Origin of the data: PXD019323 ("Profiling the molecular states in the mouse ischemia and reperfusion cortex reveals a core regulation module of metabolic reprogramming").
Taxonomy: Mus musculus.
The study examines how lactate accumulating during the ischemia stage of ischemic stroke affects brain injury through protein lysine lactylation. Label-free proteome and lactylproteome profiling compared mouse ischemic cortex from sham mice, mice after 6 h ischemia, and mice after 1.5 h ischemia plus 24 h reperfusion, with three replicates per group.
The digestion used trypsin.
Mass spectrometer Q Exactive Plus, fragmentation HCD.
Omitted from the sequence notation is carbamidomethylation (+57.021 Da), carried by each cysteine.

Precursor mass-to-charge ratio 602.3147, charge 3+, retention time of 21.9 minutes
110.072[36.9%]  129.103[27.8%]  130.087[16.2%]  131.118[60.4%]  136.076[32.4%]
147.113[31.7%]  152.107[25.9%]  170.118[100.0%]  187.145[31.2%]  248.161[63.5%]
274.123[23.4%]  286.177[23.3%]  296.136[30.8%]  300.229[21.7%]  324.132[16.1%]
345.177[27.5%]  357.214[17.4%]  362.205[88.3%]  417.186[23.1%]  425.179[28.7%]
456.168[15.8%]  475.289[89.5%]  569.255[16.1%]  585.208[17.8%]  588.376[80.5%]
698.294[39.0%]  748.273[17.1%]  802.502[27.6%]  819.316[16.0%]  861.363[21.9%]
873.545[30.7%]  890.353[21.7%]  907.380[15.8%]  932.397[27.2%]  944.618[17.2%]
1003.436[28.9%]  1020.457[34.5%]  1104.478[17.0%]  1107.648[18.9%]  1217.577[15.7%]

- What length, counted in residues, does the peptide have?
  15 residues long.

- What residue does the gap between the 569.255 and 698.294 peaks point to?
  A difference of 129.039 is observed; it matches glutamate (E), residue mass 129.043.

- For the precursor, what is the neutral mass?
  Neutral mass: 1803.922 Da; formula: (m/z − 1.00728) × 3.

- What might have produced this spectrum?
  LCTGHEYAAK[hydroxyisobutyryl]IINTK
Est. probability: 90%

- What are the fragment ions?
  110.072 = imm H, 129.103 = y1-H2O, 130.087 = y1-NH3, 136.076 = imm Y, 147.113 = y1, 248.161 = y2, 274.123 = b2, 286.177 = y5-NH3++, 296.136 = TGH internal, 324.132 = GHE internal, 345.177 = y3-NH3, 357.214 = AAK[hydroxyisobutyryl] internal, 362.205 = y3, 425.179 = TGHE internal, 456.168 = CTGH internal, 475.289 = y4, 569.255 = b5, 588.376 = y5, 698.294 = b6, 802.502 = y6, 861.363 = b7, 873.545 = y7, 932.397 = b8, 1003.436 = b9, 1107.648 = y9, 1217.577 = b10

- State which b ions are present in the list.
  b2, b5, b6, b7, b8, b9 and b10.